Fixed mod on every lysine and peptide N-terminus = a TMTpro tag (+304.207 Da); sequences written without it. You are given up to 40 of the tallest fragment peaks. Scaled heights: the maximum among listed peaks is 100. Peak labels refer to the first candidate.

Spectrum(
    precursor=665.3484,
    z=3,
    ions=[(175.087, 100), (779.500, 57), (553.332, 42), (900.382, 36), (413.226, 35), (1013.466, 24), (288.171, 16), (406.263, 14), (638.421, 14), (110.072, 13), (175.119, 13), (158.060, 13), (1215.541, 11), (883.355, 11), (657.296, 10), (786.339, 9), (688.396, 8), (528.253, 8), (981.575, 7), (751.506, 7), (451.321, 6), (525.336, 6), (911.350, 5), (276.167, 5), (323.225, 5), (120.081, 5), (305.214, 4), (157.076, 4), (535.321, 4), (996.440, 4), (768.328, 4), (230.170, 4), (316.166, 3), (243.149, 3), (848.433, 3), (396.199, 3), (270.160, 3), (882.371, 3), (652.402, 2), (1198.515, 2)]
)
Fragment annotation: 175.119 is y1 +R; 276.167 is y2 +T; 413.226 is y3 +H; 528.253 is y4 +D; 657.296 is y5 +E; 786.339 is y6 +E; 900.382 is y7 +N; 1013.466 is y8 +I; 1215.541 is y9 +W[Oxidation]; 406.263 is b1 +T; 553.332 is b2 +F; 779.500 is b4 +LI; 981.575 is b5 +W[Oxidation]; 396.199 is y3-NH3; 768.328 is y6-H2O; 882.371 is y7-H2O; 883.355 is y7-NH3; 996.440 is y8-NH3; 1198.515 is y9-NH3; 535.321 is b2-H2O; 525.336 is a2; 638.421 is a3; 751.506 is a4; 288.171 is int(IW[Oxidation]-CO); 316.166 is int(IW[Oxidation]); 110.072 is imm. H; 120.081 is imm. F; 305.214 is intact tag
Top candidate: TFLIW[Oxidation]INEEDHTR
Estimated confidence: 0.90
Molecular formula: C84[13C]7H137N21[15N]2O27
Monoisotopic mass: 1993.0230 Da
Precursor mass error: +0.2 ppm
Share of listed intensity explained: 70%
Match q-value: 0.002
From protein: Creatine kinase S-type, mitochondrial (CKMT2, P17540)
Location: 258-270
Organism: Homo sapiens
Precursor neutral mass: 1993.023 Da
Order not shown by the fragments: none

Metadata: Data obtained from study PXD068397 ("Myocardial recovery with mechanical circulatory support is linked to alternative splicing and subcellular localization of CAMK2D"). The sample is from Homo sapiens. The enzyme used for digestion was trypsin. Instrument | Q Exactive HF-X. Note that fragments of known charge are reported as if singly charged.